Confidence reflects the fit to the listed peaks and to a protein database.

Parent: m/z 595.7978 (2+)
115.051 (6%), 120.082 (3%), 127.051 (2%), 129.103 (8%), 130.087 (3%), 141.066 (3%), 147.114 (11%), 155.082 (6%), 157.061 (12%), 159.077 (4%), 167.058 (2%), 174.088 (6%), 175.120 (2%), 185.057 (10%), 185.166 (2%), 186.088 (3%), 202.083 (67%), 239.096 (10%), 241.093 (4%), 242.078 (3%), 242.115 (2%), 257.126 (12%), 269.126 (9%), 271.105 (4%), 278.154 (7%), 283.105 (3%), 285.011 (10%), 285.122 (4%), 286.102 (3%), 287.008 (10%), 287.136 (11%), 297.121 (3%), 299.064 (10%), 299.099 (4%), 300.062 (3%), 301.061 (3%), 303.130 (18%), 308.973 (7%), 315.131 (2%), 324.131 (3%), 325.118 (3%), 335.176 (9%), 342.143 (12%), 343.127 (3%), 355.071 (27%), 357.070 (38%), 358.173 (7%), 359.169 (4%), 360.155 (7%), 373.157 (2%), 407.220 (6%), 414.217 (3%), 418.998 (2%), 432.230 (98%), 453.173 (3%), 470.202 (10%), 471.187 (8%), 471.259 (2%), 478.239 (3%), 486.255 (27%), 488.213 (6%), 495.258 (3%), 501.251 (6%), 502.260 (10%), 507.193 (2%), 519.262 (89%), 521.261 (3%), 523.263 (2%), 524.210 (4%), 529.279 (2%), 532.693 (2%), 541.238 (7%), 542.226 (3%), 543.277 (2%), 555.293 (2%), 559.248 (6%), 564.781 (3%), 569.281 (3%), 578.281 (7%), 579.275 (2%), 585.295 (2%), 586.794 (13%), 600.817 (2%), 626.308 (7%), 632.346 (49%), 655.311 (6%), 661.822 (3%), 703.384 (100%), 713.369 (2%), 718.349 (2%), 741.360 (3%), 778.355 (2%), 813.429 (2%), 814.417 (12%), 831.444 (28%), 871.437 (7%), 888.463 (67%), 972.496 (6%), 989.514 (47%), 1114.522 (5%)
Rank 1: SNTGQAISPGMK (secure)
Modified residues: none; Error: +4.1 ppm; Explained intensity: 77%; Bonds covered: 10 of 11; Source protein: MAP kinase-activated protein kinase 3 (MAPKAPK3, Q16644); Residues: 244-255; Measured neutral mass: 1189.581 Da; Order not shown by the fragments: S1-N2
Annotation:
| m/z | ion |
|---|---|
| 129.103 | y1-H2O+ |
| 130.087 | y1-NH3+ |
| 141.066 | TG-H2O internal |
| 147.114 | y1+ |
| 155.082 | PG internal |
| 159.077 | TG internal |
| 174.088 | a2+ |
| 185.057 | b2-NH3+ |
| 186.088 | GQ internal |
| 202.083 | b2+ |
| 242.115 | SPG internal |
| 257.126 | GQA internal |
| 269.126 | TGQ-H2O internal |
| 278.154 | y2+ |
| 285.122 | b3-H2O+ |
| 286.102 | b3-NH3+ |
| 287.136 | TGQ internal |
| 303.130 | b3+ |
| 335.176 | y3+ |
| 342.143 | b4-H2O+ |
| 343.127 | b4-NH3+ |
| 358.173 | TGQA internal |
| 360.155 | b4+ |
| 373.157 | SPGM internal |
| 407.220 | y8-H2O++ |
| 414.217 | y4-H2O+ |
| 432.230 | y4+ |
| 470.202 | b5-H2O+ |
| 471.187 | b5-NH3+ |
| 486.255 | y10-H2O++ |
| 488.213 | b5+ |
| 495.258 | y10++ |
| 501.251 | y5-H2O+ |
| 519.262 | y5+ |
| 541.238 | b6-H2O+ |
| 542.226 | b6-NH3+ |
| 543.277 | y11-H2O++ |
| 559.248 | b6+ |
| 586.794 | p-H2O++ |
| 632.346 | y6+ |
| 655.311 | b7-NH3+ |
| 703.384 | y7+ |
| 741.360 | b8-H2O+ |
| 813.429 | y8-H2O+ |
| 814.417 | y8-NH3+ |
| 831.444 | y8+ |
| 871.437 | y9-NH3+ |
| 888.463 | y9+ |
| 972.496 | y10-NH3+ |
| 989.514 | y10+ |

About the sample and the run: The analysed material came from Homo sapiens. Fragmentation was done with HCD.